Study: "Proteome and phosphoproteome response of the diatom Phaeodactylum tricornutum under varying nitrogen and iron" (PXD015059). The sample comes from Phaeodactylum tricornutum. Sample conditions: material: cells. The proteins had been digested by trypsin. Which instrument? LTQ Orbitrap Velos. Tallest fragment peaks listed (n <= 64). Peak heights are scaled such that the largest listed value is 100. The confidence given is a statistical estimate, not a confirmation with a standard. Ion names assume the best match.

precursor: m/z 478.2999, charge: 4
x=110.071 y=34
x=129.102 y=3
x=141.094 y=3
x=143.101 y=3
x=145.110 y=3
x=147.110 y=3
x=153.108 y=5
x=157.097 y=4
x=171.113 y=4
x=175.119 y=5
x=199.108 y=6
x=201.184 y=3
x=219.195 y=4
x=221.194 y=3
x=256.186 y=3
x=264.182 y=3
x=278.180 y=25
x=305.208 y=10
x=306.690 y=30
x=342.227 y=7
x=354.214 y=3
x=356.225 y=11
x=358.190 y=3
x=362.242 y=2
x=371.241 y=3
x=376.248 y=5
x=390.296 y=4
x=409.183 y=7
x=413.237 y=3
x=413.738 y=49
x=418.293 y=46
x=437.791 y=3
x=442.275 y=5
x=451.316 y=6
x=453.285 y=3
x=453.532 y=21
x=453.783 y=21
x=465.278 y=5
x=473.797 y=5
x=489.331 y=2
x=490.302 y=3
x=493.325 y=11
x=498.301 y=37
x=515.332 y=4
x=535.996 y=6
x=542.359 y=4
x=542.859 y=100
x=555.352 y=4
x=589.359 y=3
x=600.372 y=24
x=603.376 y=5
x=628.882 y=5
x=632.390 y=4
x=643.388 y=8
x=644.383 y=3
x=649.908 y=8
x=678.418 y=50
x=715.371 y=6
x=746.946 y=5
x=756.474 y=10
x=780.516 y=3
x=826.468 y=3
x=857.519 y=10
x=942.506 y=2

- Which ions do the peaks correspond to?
    110.071 imm. H
  129.102 int(GV-28)
  157.097 int(GV)
  278.180 b2^2
  306.690 b3^2
  354.214 y3-17
  356.225 b4^2
  362.242 y7^3
  371.241 y3
  390.296 a1
  409.183 int(HGVD)
  413.738 b5^2
  418.293 b1
  437.791 y5^2
  442.275 y4
  473.797 prec-18^4
  490.302 b8^3
  498.301 y11^3
  542.859 y7^2
  555.352 b2
  600.372 y8^2
  649.908 y9^2
  678.418 y10^2
  746.946 y11^2
  826.468 b5

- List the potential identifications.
  (itraq8)-IHGVDPLK(itraq8)APRV - confident, 99%

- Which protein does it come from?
  Protein ENHANCED DISEASE RESISTANCE 2 C-terminal domain-containing protein (PHATRDRAFT_47818, B7G510), residues 395 to 406.

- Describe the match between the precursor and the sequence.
  Theoretical m/z = 478.3003, thus error = -0.9 ppm.

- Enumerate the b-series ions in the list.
  b1, b2, b3, b4, b5 and b8.

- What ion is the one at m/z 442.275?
  m/z 442.275, ion y4, the last 4 residues (APRV), charge 1+.